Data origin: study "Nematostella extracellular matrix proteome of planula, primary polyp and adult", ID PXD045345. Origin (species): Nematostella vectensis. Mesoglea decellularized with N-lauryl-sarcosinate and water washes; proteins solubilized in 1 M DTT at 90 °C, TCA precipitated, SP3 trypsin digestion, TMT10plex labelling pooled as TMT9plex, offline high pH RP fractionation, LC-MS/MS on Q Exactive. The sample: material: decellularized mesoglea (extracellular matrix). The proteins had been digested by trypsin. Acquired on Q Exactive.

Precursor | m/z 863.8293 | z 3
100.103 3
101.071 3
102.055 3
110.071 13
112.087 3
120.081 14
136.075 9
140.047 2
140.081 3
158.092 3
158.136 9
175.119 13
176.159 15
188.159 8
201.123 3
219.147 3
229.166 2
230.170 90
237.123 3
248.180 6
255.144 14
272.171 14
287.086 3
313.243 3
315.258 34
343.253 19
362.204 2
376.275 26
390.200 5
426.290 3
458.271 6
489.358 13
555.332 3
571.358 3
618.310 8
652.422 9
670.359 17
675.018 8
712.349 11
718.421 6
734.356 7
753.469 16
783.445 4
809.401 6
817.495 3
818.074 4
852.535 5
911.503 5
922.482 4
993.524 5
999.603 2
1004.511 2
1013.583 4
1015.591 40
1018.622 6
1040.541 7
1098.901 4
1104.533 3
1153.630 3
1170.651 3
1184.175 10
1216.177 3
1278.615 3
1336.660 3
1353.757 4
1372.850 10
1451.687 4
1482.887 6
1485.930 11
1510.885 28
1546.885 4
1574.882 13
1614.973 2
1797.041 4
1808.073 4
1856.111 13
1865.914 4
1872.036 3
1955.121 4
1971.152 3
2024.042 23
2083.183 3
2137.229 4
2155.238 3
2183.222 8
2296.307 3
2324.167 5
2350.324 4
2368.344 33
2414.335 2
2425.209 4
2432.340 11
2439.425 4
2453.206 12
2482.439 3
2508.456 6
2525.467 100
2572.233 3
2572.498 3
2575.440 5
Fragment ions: y1 +R at 175.119 | y2 +P at 272.171 | y4 +SV at 458.271 | y5 +I at 571.358 | y6 +F at 718.421 | y7 +V at 817.495 | y9 +PT at 1015.591 | y10 +K(tmt) at 1372.850 | y11 +L at 1485.930 | y12 +E at 1614.973 | y14 +LQ at 1856.111 | y15 +D at 1971.152 | b1 +(tmt)-I at 343.253 | b4 +M(ox)ED at 734.356 | b7 +LQE at 1104.533 | b9 +LK(tmt) at 1574.882 | b12 +PTV at 1872.036 | y1-NH3 at 158.092 | y2-NH3 at 255.144 | y17-CH4SO at 2183.222 | b2-CH4SO at 426.290 | b3-CH4SO at 555.332 | b4-CH4SO at 670.359 | b5-CH4SO at 783.445 | b6-CH4SO at 911.503 | b7-CH4SO at 1040.541 | b8-CH4SO at 1153.630 | b9-CH4SO at 1510.885 | b13-CH4SO at 1955.121 | b15-CH4SO at 2155.238 | a1 at 315.258 | a9 at 1546.885 | Q immonium at 101.071 | E immonium at 102.055 | R-NH3 immonium at 112.087 | F immonium at 120.081 | cleaved tag at 230.170
Candidate sequences: {"(tmt)-IM(ox)EDLQELK(tmt)PTVFISVPR": "very high, 99%"}
Chemical formula: C112[13C]8H199N25[15N]2O33S; Matched intensity: 46%; Source protein: Long-chain-fatty-acid--CoA ligase (NEMVEDRAFT_v1g239941, A7RQC0); Protein positions: 339-356; Stretches of unproven order: M2-E3, L5-Q6, P10-T11, S15-V16